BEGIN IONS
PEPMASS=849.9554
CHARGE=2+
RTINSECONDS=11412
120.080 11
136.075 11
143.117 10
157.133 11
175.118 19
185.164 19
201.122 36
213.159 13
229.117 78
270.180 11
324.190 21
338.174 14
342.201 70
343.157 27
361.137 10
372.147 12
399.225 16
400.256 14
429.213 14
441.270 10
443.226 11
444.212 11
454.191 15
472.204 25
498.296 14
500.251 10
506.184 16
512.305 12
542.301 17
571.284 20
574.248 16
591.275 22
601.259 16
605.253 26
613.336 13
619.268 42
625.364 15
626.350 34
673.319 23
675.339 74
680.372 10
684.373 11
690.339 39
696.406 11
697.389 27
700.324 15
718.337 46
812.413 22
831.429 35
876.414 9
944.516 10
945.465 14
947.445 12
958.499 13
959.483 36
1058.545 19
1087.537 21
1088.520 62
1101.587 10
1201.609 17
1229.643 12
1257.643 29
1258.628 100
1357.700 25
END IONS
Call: EVLVGIEFDAPQ[Deamidated]GPVK, fairly high
Formula: C78H123N17O25; Precursor error: +5.1 ppm; Cleavages seen: 10 of 15; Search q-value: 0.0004; Neutral mass: 1697.896 Da; Stretches of unproven order: E1-V2, P11-Q12, G13-K16
Fragment ions:
F immonium 120.080
VL-CO internal 185.164
a2 201.122
VL internal 213.159
b2 229.117
LVG internal 270.180
b3-H2O 324.190
b3 342.201
VGIE internal 399.225
y4 400.256
b4 441.270
b5 498.296
y6 626.350
y7 697.389
y8 812.413
y9 959.483
y10 1088.520
y11 1201.609
y12 1258.628
y13 1357.700

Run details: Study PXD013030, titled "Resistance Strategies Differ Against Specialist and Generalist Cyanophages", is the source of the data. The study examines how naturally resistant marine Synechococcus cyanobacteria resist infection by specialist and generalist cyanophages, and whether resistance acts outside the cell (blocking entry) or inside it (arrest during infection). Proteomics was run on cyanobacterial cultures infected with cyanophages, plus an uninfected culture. Sample conditions: organism: Synechococcus; treatment: cyanophage infection. Digestion protease: trypsin. Setup: Q Exactive, HCD.